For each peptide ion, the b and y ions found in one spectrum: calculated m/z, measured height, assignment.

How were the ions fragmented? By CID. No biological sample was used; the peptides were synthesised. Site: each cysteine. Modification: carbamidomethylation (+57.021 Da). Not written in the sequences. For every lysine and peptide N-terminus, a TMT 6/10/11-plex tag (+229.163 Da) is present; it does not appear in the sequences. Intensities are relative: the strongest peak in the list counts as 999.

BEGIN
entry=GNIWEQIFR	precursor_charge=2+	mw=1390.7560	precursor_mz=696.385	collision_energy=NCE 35
#,m/z,Height,label
1,829.441,999,b5
2,957.499,879,b6
3,563.330,779,y4
4,514.319,559,b3
5,878.452,529,y6
6,1070.583,509,b7
7,700.398,340,b4
8,401.235,320,b2
9,1217.652,310,b8
10,991.536,200,y7
11,1105.579,140,y8
12,287.192,80,b1
13,322.187,50,y2
14,435.271,50,y3
END

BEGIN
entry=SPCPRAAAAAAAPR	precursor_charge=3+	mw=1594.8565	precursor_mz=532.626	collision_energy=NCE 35
#,m/z,Height,label
1,662.853,999,b12²⁺
2,627.357,909,y7
3,414.246,360,y4
4,640.338,290,y13²⁺
5,556.320,280,y6
6,574.286,250,b3
7,591.816,210,b10²⁺
8,769.432,210,y9
9,511.796,180,y11²⁺
10,698.394,180,y8
11,485.283,170,y5
12,317.202,120,b1
13,711.380,110,b13²⁺
14,520.779,100,b8²⁺
15,175.119,50,y1
16,272.172,50,y2
17,343.209,40,y3
18,449.742,40,b6²⁺
19,671.338,20,b4
END

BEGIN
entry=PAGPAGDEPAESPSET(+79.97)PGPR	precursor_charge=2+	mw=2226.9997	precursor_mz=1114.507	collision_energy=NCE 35
#,m/z,Height,label
1,795.420,999,b7
2,426.246,959,y4
3,924.462,420,b8
4,1221.595,400,b11
5,1092.552,380,b10
6,1007.419,270,y9
7,1308.627,250,b12
8,1304.552,230,y12
9,1621.754,140,b15
10,1207.499,110,y11
11,1956.843,110,b18
12,823.335,90,y7
13,915.881,80,y18²⁺
14,1433.594,80,y13
15,1802.768,80,b16
16,1021.515,70,b9
17,1405.680,70,b13
18,1605.643,70,y15
19,1773.733,70,y17
20,455.282,60,b3
21,607.260,60,y5
22,623.371,60,b5
23,920.387,60,y8
24,1830.754,60,y18
25,887.370,50,y17²⁺
26,552.334,40,b4
27,774.814,40,y14²⁺
28,803.325,40,y15²⁺
29,1548.621,40,y14
30,398.260,30,b2
31,680.393,30,b6
32,717.301,30,y13²⁺
33,838.844,30,y16²⁺
34,736.303,20,y6
35,1899.821,20,b17
36,1901.791,20,y19
37,329.193,10,y3
38,604.253,10,y11²⁺
39,1676.680,10,y16
END

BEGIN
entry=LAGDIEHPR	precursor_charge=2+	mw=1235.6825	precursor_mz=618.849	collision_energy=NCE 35
#,m/z,Height,label
1,586.340,999,b4
2,651.357,699,y5
3,828.466,490,b6
4,409.231,350,y3
5,894.443,220,y8
6,965.525,180,b7
7,343.254,130,b1
8,823.406,100,y7
9,414.291,80,b2
10,272.172,70,y2
11,483.266,70,b7²⁺
12,699.424,70,b5
13,471.313,30,b3
14,538.273,30,y4
15,531.793,20,b8²⁺
16,766.384,20,y6
17,1062.578,20,b8
18,175.119,10,y1
END

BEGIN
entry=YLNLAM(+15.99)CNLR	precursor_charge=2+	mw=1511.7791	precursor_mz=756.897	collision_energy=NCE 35
#,m/z,Height,label
1,733.445,999,b4
2,804.482,958,b5
3,393.234,812,b1
4,620.361,687,b3
5,506.318,624,b2
6,1007.476,603,y8
7,1120.560,541,y9
8,893.433,520,y7
9,780.349,375,y6
10,951.517,250,b6
11,1338.675,250,b9
12,562.277,229,y4
13,709.312,166,y5
14,402.246,146,y3
15,1225.591,125,b8
16,288.203,42,y2
17,560.784,42,y9²⁺
18,1111.548,42,b7
END

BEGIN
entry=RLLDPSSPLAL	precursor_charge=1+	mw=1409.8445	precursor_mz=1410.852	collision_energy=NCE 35
#,m/z,Height,label
1,727.466,999,b4
2,612.439,30,b3
3,1279.757,30,b10
4,499.355,10,b2
5,998.583,10,b7
END

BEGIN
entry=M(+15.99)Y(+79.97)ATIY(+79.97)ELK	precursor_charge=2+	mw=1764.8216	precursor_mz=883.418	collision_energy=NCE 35
#,m/z,Height,label
1,376.276,999,y1
2,861.432,949,y4
3,489.360,649,y2
4,1390.560,470,b8
5,618.402,460,y3
6,1075.564,440,y6
7,377.206,370,b1
8,620.235,360,b2
9,1277.476,330,b7
10,691.272,310,b3
11,1146.601,300,y7
12,1148.434,260,b6
13,974.516,250,y5
14,905.404,210,b5
15,792.320,200,b4
16,1389.631,100,y8
17,487.762,30,y5²⁺
18,695.319,20,y8²⁺
END

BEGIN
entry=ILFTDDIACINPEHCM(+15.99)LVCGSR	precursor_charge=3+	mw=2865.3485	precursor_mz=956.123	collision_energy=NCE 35
#,m/z,Height,label
1,934.974,999,b14²⁺
2,794.855,70,y13²⁺
3,1361.576,50,y11
4,681.292,40,y11²⁺
5,1118.630,40,b8
6,1262.558,40,y21²⁺
7,1505.787,40,b11
8,479.203,30,y4
9,819.481,30,b5
10,838.391,30,y7
11,998.422,30,y8
12,1047.592,30,b7
13,1194.584,30,b18²⁺
14,343.254,20,b1
15,456.338,20,b2
16,603.407,20,b3
17,704.454,20,b4
18,874.870,20,y14²⁺
19,1135.481,20,y9
20,1206.016,20,y20²⁺
21,1278.660,20,b9
22,1391.744,20,b10
23,1475.619,20,y12
24,578.271,10,y5
25,632.765,10,y10²⁺
26,691.356,10,y6
27,738.313,10,y12²⁺
28,910.389,10,y15²⁺
29,966.931,10,y16²⁺
30,1081.958,10,y18²⁺
31,1088.507,10,b16²⁺
32,1132.482,10,y19²⁺
33,1346.626,10,b21²⁺
34,1731.882,10,b13
END

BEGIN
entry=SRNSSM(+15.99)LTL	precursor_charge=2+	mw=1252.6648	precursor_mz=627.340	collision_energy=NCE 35
#,m/z,Height,label
1,587.346,999,b3
2,561.792,889,b8²⁺
3,511.269,529,b7²⁺
4,454.727,440,b6²⁺
5,233.150,150,y2
6,580.301,120,y5
7,1021.530,110,b7
8,381.209,90,b5²⁺
9,908.446,70,b6
10,346.234,60,y3
11,473.303,50,b2
12,761.410,50,b5
13,337.693,40,b4²⁺
14,674.378,30,b4
15,317.202,20,b1
16,937.477,20,y8
17,781.376,10,y7
18,1122.578,10,b8
END

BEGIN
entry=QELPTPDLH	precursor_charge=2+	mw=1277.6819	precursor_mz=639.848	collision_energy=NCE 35
#,m/z,Height,label
1,1010.536,999,b7
2,1123.620,989,b8
3,798.456,859,b5
4,600.355,629,b3
5,481.241,529,y4
6,269.161,430,y2
7,487.271,200,b2
8,679.341,170,y6
9,792.425,90,y7
10,358.229,50,b1
11,582.288,50,y5
12,697.408,30,b4
13,384.188,20,y3
14,895.509,20,b6
15,921.468,20,y8
END